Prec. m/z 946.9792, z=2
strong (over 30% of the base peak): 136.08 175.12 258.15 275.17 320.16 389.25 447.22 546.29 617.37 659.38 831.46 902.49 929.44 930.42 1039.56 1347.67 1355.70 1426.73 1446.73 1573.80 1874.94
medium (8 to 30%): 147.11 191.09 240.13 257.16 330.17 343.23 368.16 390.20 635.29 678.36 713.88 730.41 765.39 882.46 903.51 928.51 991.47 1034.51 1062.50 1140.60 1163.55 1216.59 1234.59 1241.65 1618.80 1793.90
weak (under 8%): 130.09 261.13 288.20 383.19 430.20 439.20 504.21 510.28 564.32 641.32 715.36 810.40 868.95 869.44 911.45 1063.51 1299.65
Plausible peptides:
1) VGYFANTTHATALVGDQK (prob. 0.99)
Modified residues: none; Monoisotopic mass: 1891.9428 Da; Mass error: +0.5 ppm; Intensity explained: 67%; Bond coverage: 17 of 17; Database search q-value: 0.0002; Species: Streptomyces rimosus; Residues whose order the peaks leave open: none
Assignments: 130.09 [y1-17]; 136.08 [Imm-Y]; 147.11 [y1]; 257.16 [y2-18]; 258.15 [y2-17]; 275.17 [y2]; 320.16 [b3]; 368.16 [internal-GYF]; 390.20 [y3]; 430.20 [y4-17]; 439.20 [internal-GYFA]; 447.22 [y4]; 546.29 [y5]; 635.29 [b6-17]; 659.38 [y6]; 678.36 [y13(2+)]; 713.88 [y14(2+)]; 715.36 [b14-17(2+)]; 730.41 [y7]; 831.46 [y8]; 868.95 [y16(2+)]; 902.49 [y9]; 991.47 [b9]; 1034.51 [a10]; 1039.56 [y10]; 1062.50 [b10]; 1140.60 [y11]; 1163.55 [b11]; 1216.59 [b12-18]; 1234.59 [b12]; 1241.65 [y12]; 1347.67 [b13]; 1355.70 [y13]; 1426.73 [y14]; 1446.73 [b14]; 1573.80 [y15]; 1618.80 [b16]; 1793.90 [y17]

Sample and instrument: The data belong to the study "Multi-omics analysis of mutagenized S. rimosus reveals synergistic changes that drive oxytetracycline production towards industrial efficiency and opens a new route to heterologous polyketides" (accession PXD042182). The sample was taken from Streptomyces rimosus subsp. rimosus. Experimental condition: material: cells. Digestion was done with trypsin. MS/MS acquired on Q Exactive HF. Fragment peaks have been charge-reduced to 1+ wherever their charge could be determined.